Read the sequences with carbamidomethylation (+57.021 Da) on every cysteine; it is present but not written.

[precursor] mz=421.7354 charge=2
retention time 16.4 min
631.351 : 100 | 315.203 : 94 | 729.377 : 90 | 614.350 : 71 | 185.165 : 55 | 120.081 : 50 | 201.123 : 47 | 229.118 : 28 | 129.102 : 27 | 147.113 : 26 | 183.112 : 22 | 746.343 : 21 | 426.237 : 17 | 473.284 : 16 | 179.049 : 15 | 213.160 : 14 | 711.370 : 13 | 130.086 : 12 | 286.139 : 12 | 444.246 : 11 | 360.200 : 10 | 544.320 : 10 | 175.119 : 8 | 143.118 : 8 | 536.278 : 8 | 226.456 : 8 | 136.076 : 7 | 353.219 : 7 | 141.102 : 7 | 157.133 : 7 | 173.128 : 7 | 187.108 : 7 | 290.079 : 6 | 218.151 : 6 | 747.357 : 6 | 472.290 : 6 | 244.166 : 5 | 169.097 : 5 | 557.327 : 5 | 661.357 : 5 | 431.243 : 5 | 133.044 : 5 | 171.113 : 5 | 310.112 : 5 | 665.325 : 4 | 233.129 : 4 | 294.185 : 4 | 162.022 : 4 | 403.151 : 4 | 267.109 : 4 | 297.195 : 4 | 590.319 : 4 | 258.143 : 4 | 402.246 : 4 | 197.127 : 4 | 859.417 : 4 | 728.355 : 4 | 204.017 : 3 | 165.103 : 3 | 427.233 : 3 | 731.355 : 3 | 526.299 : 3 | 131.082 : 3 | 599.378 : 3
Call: LDGLEPAK, 0.99
Calculated mass: 841.4545 Da | Backbone bonds with an ion: 7 of 7 | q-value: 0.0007 | Neutral mass: 841.456 Da
Fragment ions:
147.113	y1
218.151	y2
315.203	y3
444.246	y4
557.327	y5
614.350	y6
729.377	y7
229.118	b2
286.139	b3
129.102	y1-H2O
130.086	y1-NH3
426.237	y4-H2O
711.370	y7-H2O
201.123	a2
258.143	a3
141.102	internal PA-CO
143.118	internal GL-CO
169.097	internal PA
171.113	internal GL

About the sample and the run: FLAG immunoprecipitation from cell lysates; reduction with TCEP, alkylation with iodoacetamide, trypsin digestion 16 h at 37 °C, C18 cleanup; LC-MS/MS on Orbitrap, Proteome Discoverer results. Experimental condition: organism: Mycobacterium smegmatis; material: cell lysate immunoprecipitate; treatment: anti-FLAG pull-down; time: 12 h growth. Protease used: trypsin. Mass spectrometer: orbitrap. Fragmentation method: HCD.